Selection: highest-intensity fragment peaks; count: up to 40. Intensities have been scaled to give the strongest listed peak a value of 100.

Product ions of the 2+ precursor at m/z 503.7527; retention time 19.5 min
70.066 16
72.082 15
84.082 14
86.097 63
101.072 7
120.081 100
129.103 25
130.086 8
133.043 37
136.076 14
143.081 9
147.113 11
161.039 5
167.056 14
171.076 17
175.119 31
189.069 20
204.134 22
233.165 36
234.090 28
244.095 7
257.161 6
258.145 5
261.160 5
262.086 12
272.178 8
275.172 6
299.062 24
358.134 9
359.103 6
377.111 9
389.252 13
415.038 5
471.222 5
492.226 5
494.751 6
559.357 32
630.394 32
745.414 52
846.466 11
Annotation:
y1 +R	175.12
y3 +TL	389.25
y5 +GL	559.36
y6 +A	630.39
y7 +D	745.41
y8 +T	846.47
b2 +C[+57.0215]T	262.09
b3 +D	377.11
b3-H2O	359.10
a1	133.04
a2	234.09
p-H2O²⁺	494.75
internal-DAG	244.10
imm(L/I)	86.10
Match: C[+57.0215]TDAGLTLR
P(correct): 0.99
Chemical formula: C40H71N13O15S
Theoretical neutral mass: 1005.4913 Da
Precursor error: -0.5 ppm
Backbone bonds with an ion: 6 of 8
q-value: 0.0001
Species: Myxococcus xanthus

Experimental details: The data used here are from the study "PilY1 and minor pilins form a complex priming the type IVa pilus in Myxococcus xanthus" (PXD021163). Material from Myxococcus xanthus DK 1622 was analysed. For digestion, trypsin was used. MS instrument: Q Exactive.